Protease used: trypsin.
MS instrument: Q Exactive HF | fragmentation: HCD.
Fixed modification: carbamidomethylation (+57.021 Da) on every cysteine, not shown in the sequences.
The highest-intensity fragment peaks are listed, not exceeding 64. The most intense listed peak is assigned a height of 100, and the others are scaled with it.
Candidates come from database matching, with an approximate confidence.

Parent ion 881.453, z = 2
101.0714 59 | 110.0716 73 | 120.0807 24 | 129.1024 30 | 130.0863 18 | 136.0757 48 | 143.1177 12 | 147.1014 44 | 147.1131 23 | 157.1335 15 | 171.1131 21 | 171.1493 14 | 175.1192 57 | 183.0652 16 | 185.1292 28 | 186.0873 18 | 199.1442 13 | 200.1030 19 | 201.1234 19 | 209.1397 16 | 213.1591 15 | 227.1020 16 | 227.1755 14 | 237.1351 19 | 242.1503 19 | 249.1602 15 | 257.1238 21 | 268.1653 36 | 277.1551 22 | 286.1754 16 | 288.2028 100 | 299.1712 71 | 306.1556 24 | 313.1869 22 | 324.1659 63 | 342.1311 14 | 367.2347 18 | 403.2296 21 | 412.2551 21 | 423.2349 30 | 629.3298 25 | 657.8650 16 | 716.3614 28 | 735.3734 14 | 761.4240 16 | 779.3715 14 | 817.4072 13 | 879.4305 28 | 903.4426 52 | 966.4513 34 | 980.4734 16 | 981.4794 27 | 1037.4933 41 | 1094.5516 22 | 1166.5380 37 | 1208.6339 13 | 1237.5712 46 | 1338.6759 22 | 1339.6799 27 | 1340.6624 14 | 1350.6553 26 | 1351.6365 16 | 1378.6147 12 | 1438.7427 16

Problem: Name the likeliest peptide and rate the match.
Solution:
1) VAQLLAEASYSPEDIR [high]

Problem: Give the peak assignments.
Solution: 101.0714 (imm(Q)), 136.0757 (imm(Y)), 143.1177 (a2), 171.1131 (b2), 175.1192 (y1), 288.2028 (y2), 299.1712 (b3), 313.1869 (int AQL), 342.1311 (int PED), 403.2296 (y3), 412.2551 (b4), 629.3298 (y5), 716.3614 (y6), 879.4305 (y7), 966.4513 (y8), 1037.4933 (y9), 1166.5380 (y10), 1237.5712 (y11), 1350.6553 (y12)

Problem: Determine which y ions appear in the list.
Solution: y1, y2, y3, y5, y6, y7, y8, y9, y10, y11 and y12.